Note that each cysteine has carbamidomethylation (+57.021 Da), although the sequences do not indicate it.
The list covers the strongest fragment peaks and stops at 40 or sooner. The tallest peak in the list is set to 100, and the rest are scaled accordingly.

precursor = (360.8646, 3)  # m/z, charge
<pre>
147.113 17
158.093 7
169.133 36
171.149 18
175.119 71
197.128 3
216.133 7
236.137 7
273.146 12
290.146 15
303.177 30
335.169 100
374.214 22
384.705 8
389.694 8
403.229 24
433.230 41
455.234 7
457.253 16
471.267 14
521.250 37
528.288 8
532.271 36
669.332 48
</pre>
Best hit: SKPVHELN[Deamidated]R
P(correct): 99%
Mods: deamidation on N8
Theoretical neutral mass: 1079.5724 Da
Share of listed intensity explained: 67%
Bonds covered: 7 of 8
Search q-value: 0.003
Source protein: Matrix Gla protein (MGP, P08493)
Residues: 62-70
Observed mass: 1079.572 Da
Order not fixed by the main ion series: S1-K2
What each peak is: 158.093: y1-NH3; 169.133: internal PV-CO; 175.119: y1; 197.128: internal PV; 216.133: b2; 290.146: y2; 335.169: y5 2+; 384.705: y6 2+; 403.229: y3; 433.230: y7 2+; 532.271: y4; 669.332: y5

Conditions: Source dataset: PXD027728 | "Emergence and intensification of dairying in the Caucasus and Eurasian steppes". Sample organism: Homo sapiens. Conditions of this sample: material: dental calculus. The proteins underwent trypsin digestion. Instrument = Q Exactive.